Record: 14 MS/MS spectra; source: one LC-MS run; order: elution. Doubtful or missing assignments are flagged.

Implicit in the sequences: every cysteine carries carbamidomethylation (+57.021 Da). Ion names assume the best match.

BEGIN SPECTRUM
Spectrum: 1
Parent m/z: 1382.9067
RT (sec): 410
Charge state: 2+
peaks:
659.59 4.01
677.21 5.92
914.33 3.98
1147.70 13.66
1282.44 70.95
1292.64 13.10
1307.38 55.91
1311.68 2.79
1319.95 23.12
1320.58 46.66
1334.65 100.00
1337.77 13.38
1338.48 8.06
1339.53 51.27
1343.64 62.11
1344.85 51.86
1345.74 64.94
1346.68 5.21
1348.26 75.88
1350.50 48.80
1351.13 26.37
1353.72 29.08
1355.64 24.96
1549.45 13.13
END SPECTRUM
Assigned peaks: none made
Likeliest peptide: no peptide assigned

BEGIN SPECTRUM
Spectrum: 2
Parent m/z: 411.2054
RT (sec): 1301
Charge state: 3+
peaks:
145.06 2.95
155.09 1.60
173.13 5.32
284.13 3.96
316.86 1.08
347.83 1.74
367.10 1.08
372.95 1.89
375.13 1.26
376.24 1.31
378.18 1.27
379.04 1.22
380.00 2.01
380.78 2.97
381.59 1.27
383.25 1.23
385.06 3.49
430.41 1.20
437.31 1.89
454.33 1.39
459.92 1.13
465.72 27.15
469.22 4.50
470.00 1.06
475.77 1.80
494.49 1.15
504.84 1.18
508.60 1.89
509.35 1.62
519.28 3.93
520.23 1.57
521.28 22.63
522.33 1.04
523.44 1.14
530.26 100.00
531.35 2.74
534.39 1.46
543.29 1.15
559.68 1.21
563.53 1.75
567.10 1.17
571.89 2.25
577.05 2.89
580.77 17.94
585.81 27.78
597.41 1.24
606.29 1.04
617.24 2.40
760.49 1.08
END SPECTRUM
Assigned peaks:
y4 469.22
y6++ 380.78
y9++ 530.26
y10++ 580.77
b2 173.13
y9-H2O++ 521.28
y10-H2O++ 571.89
b6-H2O 617.24
a2 145.06
y8++ or b9-H2O++ 465.72
Likeliest peptide: ATEGLYQANHK
Certainty: 0.99
Next best: none close
Modified residues: none

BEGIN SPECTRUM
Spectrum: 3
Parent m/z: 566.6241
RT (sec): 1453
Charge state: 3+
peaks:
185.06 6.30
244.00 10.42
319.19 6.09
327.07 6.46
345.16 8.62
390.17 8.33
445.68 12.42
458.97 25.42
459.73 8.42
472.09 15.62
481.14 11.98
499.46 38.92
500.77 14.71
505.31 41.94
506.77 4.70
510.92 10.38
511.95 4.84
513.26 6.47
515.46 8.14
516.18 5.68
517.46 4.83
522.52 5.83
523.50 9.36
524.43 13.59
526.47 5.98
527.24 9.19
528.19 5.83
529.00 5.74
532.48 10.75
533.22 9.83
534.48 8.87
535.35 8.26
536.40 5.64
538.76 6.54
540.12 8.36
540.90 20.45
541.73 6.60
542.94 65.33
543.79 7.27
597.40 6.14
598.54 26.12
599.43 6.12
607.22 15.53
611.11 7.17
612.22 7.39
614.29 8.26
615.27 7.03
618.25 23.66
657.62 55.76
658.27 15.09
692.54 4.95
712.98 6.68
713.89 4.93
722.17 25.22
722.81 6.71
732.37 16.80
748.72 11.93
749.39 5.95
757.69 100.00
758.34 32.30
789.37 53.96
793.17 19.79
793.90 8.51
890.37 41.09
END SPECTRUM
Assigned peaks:
y8++ 458.97
y10++ 542.94
y11++ 607.22
y12++ 657.62
y13++ 722.17
y14++ 757.69
y14+++ 505.31
y15++ 793.17
b2 185.06
b6 614.29
b11++ 533.22
Likeliest peptide: LAAETQPAPNASPM[Oxidation]KR
Certainty: 0.85
Next best: none close
Modified residues: oxidation on M14

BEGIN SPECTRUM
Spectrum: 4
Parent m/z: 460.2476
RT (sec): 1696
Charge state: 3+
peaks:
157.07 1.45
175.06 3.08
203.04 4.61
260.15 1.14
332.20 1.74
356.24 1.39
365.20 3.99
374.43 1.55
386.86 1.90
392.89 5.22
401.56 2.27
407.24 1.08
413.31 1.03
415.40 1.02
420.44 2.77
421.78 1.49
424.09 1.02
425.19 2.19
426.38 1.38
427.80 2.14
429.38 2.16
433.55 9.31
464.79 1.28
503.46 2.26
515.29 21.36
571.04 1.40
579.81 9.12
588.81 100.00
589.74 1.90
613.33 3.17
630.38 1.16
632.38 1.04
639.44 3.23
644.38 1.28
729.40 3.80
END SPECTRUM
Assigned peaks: none made
Likeliest peptide: unknown

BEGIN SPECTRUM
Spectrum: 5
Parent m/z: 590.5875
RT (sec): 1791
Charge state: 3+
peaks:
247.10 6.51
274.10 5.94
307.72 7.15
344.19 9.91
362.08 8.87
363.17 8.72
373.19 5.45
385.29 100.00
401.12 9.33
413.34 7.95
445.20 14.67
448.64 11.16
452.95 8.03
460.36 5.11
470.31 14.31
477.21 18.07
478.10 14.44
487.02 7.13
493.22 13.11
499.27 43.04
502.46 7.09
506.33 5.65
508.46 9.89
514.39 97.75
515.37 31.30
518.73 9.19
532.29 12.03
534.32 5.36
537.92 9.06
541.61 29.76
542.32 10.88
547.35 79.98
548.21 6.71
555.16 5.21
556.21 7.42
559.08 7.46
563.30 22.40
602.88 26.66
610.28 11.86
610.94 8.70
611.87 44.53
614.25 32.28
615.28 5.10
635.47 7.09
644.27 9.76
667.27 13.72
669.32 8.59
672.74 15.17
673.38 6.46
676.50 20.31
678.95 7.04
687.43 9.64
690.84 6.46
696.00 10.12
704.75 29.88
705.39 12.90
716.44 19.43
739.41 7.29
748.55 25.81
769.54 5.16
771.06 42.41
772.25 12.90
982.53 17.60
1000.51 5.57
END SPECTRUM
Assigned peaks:
y4 477.21
y5 614.25
y5++ 307.72
y7++ 445.20
y8++ 518.73
y9++ 547.35
y10++ 611.87
y11++ 676.50
y13++ 748.55
y13+++ 499.27
b3 362.08
b9++ 514.39
y13-H2O++ 739.41
b3-H2O 344.19
b4-H2O 401.12
a2 247.10
y12++ or b12++ 704.75
y5 M+1 615.28
Likeliest peptide: [Gln->pyro-Glu]-QYSGEEGFM[Oxidation]KHNTSR
Certainty: 0.99
Next best: none close
Modified residues: cyclisation to pyroglutamate on the N-terminus and oxidation on M9

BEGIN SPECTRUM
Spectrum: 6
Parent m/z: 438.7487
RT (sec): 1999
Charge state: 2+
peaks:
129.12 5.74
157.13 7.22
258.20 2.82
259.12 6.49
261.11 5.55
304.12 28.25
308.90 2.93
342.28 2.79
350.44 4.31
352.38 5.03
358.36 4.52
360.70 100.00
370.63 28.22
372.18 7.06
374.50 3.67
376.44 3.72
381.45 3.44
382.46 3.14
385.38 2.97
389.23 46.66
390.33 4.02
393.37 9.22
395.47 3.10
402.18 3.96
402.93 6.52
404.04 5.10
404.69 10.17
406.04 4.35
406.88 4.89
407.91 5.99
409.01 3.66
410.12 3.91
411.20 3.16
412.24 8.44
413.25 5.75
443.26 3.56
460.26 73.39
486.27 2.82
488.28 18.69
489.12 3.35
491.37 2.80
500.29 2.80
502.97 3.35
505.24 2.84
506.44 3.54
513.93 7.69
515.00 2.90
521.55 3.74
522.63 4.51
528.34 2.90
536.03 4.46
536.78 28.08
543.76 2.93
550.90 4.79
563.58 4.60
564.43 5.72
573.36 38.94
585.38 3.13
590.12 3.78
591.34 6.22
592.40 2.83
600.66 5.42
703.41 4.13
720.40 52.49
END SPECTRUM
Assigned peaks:
y3 389.23
y4 460.26
y5 573.36
y6 720.40
y6++ 360.70
b2 157.13
b3 304.12
b5 488.28
y2-NH3 258.20
y3-NH3 372.18
y4-NH3 443.26
y6-NH3 703.41
b6-NH3 585.38
y3 M+1 390.33
b5 M+1 489.12
Likeliest peptide: GVFLANQK
Certainty: 0.90
Next best: none close
Modified residues: none

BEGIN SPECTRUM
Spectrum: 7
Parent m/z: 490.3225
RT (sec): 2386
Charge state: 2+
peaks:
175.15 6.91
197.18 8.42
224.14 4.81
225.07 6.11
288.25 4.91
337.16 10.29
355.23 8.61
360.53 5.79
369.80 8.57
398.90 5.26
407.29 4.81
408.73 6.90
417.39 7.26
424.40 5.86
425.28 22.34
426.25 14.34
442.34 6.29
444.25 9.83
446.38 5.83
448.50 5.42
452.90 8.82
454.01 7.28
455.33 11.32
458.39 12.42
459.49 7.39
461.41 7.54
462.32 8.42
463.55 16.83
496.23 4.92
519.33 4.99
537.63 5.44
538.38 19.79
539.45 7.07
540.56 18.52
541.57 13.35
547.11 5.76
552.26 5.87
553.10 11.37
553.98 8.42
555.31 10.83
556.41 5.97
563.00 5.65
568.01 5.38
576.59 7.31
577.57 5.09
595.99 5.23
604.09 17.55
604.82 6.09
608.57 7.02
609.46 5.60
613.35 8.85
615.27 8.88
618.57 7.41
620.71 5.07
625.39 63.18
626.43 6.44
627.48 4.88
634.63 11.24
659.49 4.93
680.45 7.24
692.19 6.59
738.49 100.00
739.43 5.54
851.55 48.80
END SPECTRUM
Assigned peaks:
y1 175.15
y2 288.25
y3 425.28
y4 538.38
y5 625.39
y6 738.49
y6++ 369.80
y7 851.55
b3 355.23
b4 442.34
b5 555.31
y3-H2O 407.29
b2-H2O 224.14
b4-H2O 424.40
y4 M+1 539.45
y5 M+1 626.43
y6 M+1 739.43
Likeliest peptide: KLLSLHLR
Certainty: 0.99
Next best: none close
Modified residues: none

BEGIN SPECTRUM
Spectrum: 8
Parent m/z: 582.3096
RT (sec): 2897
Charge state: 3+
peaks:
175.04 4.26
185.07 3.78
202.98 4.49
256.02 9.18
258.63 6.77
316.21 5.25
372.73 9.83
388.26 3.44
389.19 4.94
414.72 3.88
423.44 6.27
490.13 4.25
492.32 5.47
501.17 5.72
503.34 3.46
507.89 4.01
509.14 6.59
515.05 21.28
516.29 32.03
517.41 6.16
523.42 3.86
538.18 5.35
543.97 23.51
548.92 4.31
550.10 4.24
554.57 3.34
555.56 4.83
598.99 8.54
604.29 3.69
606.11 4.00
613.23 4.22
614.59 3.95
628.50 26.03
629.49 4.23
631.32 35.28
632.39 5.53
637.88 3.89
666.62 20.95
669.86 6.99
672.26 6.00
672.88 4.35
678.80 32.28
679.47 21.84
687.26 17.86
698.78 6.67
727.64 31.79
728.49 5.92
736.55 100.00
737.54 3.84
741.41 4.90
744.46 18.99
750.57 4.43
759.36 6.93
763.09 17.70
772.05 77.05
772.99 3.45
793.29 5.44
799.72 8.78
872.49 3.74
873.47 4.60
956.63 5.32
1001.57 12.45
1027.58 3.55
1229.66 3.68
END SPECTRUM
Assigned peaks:
y5 516.29
y5++ 258.63
y6 631.32
y6++ 316.21
y7 744.46
y7++ 372.73
y8 873.47
y11++ 628.50
y12++ 678.80
y13++ 736.55
y14++ 772.05
y14+++ 515.05
y15+++ 543.97
b2 202.98
b4 389.19
b5 490.13
b7 759.36
b8 872.49
b9 1001.57
b11 1229.66
b13++ 672.26
b14++ 750.57
b15++ 799.72
y13-H2O++ 727.64
y14-H2O++ 763.09
b2-H2O 185.07
b3-H2O 256.02
a2 175.04
y5 M+1 517.41
y6 M+1 632.39
Likeliest peptide: DSADTLRLELDGGRVK
Certainty: 0.99
Next best: none close
Modified residues: none

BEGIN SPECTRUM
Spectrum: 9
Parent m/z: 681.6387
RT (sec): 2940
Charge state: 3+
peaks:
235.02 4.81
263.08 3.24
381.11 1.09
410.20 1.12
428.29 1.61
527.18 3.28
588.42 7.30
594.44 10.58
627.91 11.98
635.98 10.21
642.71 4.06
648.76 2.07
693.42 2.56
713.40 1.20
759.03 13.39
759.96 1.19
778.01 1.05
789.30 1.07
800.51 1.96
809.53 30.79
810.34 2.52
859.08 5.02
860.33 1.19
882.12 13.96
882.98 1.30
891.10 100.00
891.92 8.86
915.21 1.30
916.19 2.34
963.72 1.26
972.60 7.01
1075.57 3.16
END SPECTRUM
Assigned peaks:
y10++ 635.98
y11++ 693.42
y12++ 759.03
y13++ 809.53
y14++ 891.10
y15++ 972.60
y15+++ 648.76
b2 263.08
b4 527.18
y14-H2O++ 882.12
a2 235.02
y14+++ or y4 594.44
Likeliest peptide: VYYTMDPTQHVNNWM[Oxidation]K
Certainty: 0.65
Next best: VYYTM[Oxidation]DPTQHVNNWMK (confidence 0.25)
The doubt is over which residue is modified.

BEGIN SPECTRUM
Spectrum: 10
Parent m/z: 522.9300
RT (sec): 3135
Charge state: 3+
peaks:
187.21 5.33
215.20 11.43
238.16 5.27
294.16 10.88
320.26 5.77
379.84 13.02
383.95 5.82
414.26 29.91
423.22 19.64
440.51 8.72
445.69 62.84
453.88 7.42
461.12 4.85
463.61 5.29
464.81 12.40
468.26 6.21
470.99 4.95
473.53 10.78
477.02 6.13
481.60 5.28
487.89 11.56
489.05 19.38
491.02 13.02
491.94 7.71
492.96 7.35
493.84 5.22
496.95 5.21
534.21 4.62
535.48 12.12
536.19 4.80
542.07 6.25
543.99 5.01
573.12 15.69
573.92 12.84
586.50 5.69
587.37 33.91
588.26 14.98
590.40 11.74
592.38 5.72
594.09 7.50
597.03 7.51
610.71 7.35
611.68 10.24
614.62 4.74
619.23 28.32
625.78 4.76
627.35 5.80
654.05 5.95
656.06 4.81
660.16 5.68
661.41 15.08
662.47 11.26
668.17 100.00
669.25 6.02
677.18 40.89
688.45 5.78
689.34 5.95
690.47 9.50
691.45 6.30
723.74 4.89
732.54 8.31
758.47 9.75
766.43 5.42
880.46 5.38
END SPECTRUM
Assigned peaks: none made
Likeliest peptide: not identified

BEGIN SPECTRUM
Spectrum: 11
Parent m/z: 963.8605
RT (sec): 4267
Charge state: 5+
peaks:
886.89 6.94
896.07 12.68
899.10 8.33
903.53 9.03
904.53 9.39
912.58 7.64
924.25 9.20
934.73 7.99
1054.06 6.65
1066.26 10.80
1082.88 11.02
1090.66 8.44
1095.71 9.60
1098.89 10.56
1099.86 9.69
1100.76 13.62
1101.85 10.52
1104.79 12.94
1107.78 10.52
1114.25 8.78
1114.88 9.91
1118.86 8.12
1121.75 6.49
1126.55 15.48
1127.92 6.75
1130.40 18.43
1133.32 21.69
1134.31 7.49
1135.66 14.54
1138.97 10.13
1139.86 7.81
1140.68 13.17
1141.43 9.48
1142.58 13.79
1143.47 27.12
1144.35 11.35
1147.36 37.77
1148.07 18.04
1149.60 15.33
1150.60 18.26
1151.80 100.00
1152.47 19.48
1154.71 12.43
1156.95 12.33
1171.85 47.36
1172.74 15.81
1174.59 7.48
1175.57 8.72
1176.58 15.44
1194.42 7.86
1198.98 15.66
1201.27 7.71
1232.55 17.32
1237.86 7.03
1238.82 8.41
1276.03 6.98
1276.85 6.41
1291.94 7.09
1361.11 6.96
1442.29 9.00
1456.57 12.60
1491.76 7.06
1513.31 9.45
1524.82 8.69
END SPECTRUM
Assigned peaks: none made
Likeliest peptide: no confident match

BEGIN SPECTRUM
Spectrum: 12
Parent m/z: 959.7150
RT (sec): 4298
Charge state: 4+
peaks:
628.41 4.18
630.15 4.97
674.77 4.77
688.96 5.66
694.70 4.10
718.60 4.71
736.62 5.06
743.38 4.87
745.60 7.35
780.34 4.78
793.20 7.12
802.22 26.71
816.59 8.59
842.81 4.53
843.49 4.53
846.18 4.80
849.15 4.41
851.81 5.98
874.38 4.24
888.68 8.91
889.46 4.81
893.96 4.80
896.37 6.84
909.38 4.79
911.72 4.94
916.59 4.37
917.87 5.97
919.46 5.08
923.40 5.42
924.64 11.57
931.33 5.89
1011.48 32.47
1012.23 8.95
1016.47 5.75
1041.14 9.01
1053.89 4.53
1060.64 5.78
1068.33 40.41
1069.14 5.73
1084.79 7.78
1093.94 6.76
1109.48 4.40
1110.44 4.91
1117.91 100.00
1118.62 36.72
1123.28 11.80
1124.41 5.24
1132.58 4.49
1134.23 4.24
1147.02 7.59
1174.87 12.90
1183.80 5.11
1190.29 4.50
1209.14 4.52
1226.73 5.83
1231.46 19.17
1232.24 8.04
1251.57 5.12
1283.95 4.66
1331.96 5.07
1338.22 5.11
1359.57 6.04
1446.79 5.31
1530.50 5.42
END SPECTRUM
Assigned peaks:
y18++ 1011.48
y19++ 1068.33
y20++ 1117.91
y22++ 1231.46
b5 628.41
b7 874.38
b9 1060.64
b14++ 802.22
Likeliest peptide: KELEQMDVSSEVNIVNPFALEPTTLDNEDSDTKK
Certainty: 0.90
Next best: none close
Modified residues: none

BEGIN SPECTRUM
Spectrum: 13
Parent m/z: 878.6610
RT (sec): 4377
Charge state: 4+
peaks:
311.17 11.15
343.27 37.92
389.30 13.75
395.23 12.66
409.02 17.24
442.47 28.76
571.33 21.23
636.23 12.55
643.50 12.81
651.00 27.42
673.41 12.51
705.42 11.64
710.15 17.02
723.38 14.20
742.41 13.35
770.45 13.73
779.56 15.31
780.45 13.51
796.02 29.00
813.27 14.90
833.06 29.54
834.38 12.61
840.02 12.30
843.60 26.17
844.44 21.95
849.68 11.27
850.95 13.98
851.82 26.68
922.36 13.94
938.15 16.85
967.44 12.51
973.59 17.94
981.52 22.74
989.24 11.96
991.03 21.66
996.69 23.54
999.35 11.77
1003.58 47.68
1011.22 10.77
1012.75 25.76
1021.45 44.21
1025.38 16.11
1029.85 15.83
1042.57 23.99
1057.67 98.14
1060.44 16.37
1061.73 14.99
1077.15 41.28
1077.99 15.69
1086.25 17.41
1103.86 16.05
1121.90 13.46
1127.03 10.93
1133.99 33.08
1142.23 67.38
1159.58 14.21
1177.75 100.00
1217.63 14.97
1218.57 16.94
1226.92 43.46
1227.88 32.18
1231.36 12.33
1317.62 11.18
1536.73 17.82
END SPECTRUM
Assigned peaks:
y3 343.27
y4 442.47
y5 571.33
y8 843.60
y9 1003.58
y10 1060.44
y11 1159.58
b5 636.23
b8 981.52
b18++ 1077.15
b21++ 1226.92
y10-H2O 1042.57
b21-H2O++ 1217.63
Likeliest peptide: NYMVQTEDQYGFIHEALLEAVGCGNTEVPAR
Certainty: 0.90
Next best: none close
Modified residues: only the fixed ones

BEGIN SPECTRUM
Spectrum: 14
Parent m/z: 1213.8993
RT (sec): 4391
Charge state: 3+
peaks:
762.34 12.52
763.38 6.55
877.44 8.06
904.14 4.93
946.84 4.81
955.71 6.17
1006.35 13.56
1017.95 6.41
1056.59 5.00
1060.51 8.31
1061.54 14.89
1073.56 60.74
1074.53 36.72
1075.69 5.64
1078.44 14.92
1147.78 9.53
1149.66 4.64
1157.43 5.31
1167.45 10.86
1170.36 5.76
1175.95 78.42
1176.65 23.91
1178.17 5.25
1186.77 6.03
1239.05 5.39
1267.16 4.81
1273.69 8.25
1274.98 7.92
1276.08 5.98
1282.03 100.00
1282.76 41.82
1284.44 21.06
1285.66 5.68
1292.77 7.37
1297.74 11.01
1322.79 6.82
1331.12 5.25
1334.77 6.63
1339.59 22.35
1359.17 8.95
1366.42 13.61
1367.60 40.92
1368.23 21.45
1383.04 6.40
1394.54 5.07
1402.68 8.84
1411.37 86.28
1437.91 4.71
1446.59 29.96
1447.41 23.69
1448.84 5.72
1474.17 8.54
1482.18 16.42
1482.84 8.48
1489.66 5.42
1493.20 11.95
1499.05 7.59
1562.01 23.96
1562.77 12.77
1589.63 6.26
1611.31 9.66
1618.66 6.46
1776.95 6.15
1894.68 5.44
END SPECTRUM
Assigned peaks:
y7 762.34
y8 877.44
y10 1073.56
y11 1186.77
y13 1448.84
y16++ 955.71
y17++ 1006.35
y20++ 1175.95
y22++ 1282.03
y24++ 1367.60
y26++ 1446.59
y27++ 1482.18
y28++ 1562.01
b11 1078.44
b23++ 1284.44
y10-NH3 1056.59
b11-H2O 1060.51
b11-NH3 1061.54
b12-H2O 1157.43
y7 M+1 763.38
y10 M+1 1074.53
Likeliest peptide: TATMLCAASGNPDPEITWFKDFLPVDTSNNNGR
Certainty: 0.90
Next best: none close
Modified residues: only the fixed ones

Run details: Organisms in this study: Mus musculus and Rattus norvegicus. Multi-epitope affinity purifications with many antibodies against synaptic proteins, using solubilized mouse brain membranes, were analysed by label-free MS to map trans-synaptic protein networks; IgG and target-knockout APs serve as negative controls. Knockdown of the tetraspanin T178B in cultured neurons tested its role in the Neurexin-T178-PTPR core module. Experimental condition: material: brain membrane fraction; treatment: affinity purification with anti-NRX1-3; method: Orbitrap Elite, CID top10. Peptides were produced with trypsin as the protease. Method used for fragmentation: CID. Fragments were measured at unit resolution, so match them within 0.5 m/z.